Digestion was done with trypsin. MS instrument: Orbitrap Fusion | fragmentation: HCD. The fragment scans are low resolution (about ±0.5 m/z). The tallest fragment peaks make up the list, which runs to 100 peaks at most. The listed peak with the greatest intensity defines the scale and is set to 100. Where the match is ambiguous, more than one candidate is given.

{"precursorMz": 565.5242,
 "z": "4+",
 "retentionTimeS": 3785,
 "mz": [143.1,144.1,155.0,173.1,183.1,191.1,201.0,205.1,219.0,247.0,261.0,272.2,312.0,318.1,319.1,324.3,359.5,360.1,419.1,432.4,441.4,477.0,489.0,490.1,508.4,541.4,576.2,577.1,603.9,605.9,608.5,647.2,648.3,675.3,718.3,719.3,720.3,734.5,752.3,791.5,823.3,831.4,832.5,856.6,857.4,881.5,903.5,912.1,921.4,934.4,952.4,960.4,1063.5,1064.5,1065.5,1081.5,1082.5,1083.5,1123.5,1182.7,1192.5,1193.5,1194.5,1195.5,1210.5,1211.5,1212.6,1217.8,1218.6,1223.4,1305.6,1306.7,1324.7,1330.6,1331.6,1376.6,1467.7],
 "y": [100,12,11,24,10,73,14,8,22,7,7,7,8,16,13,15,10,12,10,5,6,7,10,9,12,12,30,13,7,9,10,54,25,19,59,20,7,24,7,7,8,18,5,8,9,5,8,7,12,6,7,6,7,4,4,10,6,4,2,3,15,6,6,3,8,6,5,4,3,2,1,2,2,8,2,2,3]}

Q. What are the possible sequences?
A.
1) SMEAEMIHLQEELAASERGK (99%)

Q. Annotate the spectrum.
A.
mz,ion
360.1,y3 +RGK
576.2,y5 +SE
647.2,y6 +A
324.3,y6^2+
718.3,y7 +A
831.4,y8 +L
960.4,y9 +E
1330.6,y12 +LQE
1467.7,y13 +H
734.5,y13^2+
856.6,y15^2+ +MI
921.4,y16^2+ +E
219.0,b2 +SM
419.1,b4 +EA
201.0,b2-H2O
191.1,a2
577.1,y5 13C
648.3,y6 13C
719.3,y7 13C
832.5,y8 13C
1331.6,y12 13C

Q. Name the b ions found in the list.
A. b2 and b4.

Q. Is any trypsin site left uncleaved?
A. Yes, 1: after R18.

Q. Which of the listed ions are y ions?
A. y3, y5, y6, y7, y8, y9, y12, y13, y15 and y16.